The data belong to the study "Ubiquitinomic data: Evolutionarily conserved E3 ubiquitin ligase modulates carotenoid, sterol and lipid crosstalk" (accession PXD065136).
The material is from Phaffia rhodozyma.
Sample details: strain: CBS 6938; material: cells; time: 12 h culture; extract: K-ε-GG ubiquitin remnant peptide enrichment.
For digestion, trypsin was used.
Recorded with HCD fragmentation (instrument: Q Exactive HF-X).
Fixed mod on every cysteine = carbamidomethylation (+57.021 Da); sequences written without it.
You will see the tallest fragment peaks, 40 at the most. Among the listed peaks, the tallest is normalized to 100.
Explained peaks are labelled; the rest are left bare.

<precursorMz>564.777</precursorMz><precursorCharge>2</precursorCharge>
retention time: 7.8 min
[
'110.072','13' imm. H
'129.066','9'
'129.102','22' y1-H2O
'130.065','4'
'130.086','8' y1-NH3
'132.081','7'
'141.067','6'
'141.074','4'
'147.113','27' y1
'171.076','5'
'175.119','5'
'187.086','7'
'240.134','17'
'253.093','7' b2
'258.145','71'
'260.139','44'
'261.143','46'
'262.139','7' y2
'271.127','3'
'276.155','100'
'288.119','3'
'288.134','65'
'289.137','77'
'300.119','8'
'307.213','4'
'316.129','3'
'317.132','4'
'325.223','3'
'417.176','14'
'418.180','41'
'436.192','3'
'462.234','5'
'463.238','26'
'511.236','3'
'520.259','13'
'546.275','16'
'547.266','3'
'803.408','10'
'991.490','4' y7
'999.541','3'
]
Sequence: HDQK(+114.04)MLDK
Probability correct: 90%
Formula: C46H77N15O16S | Calculated mass: 1127.5393 Da | Matched intensity: 12% | Bond coverage: 4 of 7 | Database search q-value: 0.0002 | Species: Phaffia rhodozyma | Order not fixed by the main ion series: Q3-L6